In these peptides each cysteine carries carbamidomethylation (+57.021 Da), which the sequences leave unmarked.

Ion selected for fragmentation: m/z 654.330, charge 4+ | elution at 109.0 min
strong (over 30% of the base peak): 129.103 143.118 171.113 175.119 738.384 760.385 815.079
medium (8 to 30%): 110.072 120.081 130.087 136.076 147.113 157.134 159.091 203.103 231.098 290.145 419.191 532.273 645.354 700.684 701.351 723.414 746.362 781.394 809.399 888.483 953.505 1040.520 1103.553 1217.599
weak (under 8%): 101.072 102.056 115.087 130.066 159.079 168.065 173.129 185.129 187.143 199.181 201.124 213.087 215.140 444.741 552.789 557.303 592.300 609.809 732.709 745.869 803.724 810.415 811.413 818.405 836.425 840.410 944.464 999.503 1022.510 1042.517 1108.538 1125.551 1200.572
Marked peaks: 175.119 y1 +R, 290.145 y2 +D, 419.191 y3 +E, 532.273 y4 +L, 645.354 y5 +I, 760.385 y6 +D, 888.483 y7 +K, 444.741 y7^2, 1103.553 y9 +SQ, 609.809 y10^2 +N(deam), 746.362 y12^2 +SW, 944.464 y16^2, 1022.510 y17^2 +R, 171.113 b2 +AV, 732.709 b20^3, 999.503 y8-17, 1200.572 y10-18, 1042.517 y18-17^2, 143.118 a2, 173.129 int(VT-28), 201.124 int(VT), 203.103 int(TE-28), 213.087 int(TE-18), 231.098 int(TE), 101.072 imm. Q, 102.056 imm. E, 159.091 imm. W
Proposed peptide: AVTELGRPVAESWN(deam)SQKDILEDR 65% / AVTELGRPVAESWNSQ(deam)KDILEDR 35%
Observed mass: 2613.291 Da

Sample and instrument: Sample origin: Homo sapiens. Sample conditions: material: peripheral blood mononuclear cells; treatment: inflammatory stimulation plus dexamethasone; extract: cytoplasmic proteins. Fragmentation by HCD.